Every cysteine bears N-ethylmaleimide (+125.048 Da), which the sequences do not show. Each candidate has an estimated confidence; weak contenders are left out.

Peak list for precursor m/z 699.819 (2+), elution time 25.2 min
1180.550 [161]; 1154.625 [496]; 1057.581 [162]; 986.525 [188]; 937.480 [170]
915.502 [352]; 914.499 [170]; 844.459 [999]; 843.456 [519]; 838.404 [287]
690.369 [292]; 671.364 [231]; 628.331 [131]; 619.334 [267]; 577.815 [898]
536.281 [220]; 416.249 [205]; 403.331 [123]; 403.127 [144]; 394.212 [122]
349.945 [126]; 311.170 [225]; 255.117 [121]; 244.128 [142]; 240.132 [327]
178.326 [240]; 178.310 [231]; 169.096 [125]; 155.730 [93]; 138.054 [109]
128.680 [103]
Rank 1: AM[+15.9949]NEVGYNVNGSK
Posterior probability: 0.90
Modifications: oxidation on M2
Bonds covered: 3 of 12
Measured neutral mass: 1397.623 Da
Residues whose order the peaks leave open: A1-M2, N3-E4, G6-K13
Ions assigned:
838.40 → y8
937.48 → y9
1180.55 → y11

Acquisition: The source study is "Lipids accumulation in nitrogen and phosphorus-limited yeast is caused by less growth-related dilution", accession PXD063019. The study covers Yarrowia lipolytica and Rhodotorula toruloides. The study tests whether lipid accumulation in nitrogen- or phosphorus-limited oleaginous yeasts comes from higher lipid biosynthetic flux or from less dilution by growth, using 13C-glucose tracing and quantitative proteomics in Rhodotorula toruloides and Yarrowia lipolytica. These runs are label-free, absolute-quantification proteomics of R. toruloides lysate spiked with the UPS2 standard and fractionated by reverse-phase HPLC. Recorded for this sample: strain: IFO0880; material: cells; method: label-free data-dependent acquisition, Orbitrap Fusion Lumos. Cleaved with trypsin. Spectra were acquired by HCD fragmentation.